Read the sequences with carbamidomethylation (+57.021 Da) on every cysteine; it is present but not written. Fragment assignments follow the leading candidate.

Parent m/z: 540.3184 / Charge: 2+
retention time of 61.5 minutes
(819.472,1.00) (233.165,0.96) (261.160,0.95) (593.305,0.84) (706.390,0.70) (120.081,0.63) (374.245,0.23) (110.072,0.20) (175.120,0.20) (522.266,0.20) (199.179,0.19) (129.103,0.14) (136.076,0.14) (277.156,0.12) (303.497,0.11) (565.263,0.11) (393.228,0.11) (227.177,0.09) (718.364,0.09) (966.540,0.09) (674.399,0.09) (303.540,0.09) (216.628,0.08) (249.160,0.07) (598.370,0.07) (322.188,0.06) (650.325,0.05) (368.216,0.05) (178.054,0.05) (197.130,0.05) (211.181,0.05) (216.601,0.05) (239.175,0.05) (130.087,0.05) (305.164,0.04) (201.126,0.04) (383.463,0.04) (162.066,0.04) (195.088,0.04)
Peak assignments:
* 175.120 = y1 +R
* 322.188 = y2 +F
* 393.228 = y3 +A
* 522.266 = y4 +E
* 593.305 = y5 +A
* 706.390 = y6 +I
* 819.472 = y7 +L
* 966.540 = y8 +F
* 261.160 = b2 +LF
* 374.245 = b3 +L
* 305.164 = y2-NH3
* 233.165 = a2
* 199.179 = int(LI-CO)
* 227.177 = int(LI)
* 120.081 = immonium F
Best hit: LFLIAEAFR
Assignment confidence: confident, 99%
Mods: none
Formula: C53H82N12O12
Monoisotopic mass: 1078.6175 Da
Cleavages seen: 8 of 8
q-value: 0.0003
Measured neutral mass: 1078.622 Da
Stretches of unproven order: none

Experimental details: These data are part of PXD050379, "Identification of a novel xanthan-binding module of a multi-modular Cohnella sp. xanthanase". The sample was taken from Cohnella sp. Experimental condition: strain: 56 VKM B-36720; genome: JAZDQE000000000; material: culture supernatant (secretome); extract: in-gel tryptic digest. The digesting enzyme was trypsin. Acquisition: HCD on Q Exactive HF.